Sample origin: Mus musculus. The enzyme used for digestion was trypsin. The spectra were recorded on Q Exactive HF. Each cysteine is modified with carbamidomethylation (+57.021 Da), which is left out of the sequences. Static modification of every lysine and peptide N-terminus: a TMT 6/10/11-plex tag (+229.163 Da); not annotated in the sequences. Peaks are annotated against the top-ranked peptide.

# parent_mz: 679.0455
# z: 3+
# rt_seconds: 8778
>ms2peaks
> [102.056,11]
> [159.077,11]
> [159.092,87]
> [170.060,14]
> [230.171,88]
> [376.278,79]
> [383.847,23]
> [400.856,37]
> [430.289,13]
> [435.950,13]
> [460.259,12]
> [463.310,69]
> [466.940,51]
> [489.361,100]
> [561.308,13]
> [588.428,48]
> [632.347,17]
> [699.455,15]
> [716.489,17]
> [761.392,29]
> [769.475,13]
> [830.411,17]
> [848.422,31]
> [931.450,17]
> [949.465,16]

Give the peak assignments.
489.361: y(2)
230.171: intact tag
159.092: immonium W
376.278: y(1)
588.428: y(3)
848.422: b(6)
761.392: b(5)
931.450: b(7)-H2O
830.411: b(6)-H2O
632.347: b(4)
716.489: y(4)
949.465: b(7)
699.455: y(4)-NH3
561.308: b(3)
460.259: b(2)
102.056: immonium E

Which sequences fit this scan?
{"TETAESTPSWQVLK": "almost certain, 99%"}